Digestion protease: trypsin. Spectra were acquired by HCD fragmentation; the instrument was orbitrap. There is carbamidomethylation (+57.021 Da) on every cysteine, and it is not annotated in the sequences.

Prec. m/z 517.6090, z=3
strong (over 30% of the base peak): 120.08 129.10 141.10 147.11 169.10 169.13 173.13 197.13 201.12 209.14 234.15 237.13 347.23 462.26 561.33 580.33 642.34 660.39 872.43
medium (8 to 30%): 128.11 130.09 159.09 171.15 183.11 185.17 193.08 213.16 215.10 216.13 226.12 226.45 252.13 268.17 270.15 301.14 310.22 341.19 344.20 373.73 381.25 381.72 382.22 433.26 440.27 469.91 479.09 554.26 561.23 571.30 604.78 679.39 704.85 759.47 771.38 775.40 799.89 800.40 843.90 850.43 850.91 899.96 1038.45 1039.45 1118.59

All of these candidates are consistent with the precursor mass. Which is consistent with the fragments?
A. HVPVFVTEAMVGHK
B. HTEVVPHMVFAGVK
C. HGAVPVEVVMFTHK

A; HVPVFVTEAMVGHK.

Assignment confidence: firm
Fragment assignments: y1-H2O at 129.10; b5 at 580.33; imm F at 120.08; b2 at 237.13; y8 at 872.43; y1 at 147.11; a2 at 209.14; y6 at 642.34; b4 at 433.26; y5 at 571.30; y1-NH3 at 130.09; b6 at 679.39; PVF internal at 344.20; y3 at 341.19; y4 at 440.27; y7 at 771.38; b7-H2O++ at 381.72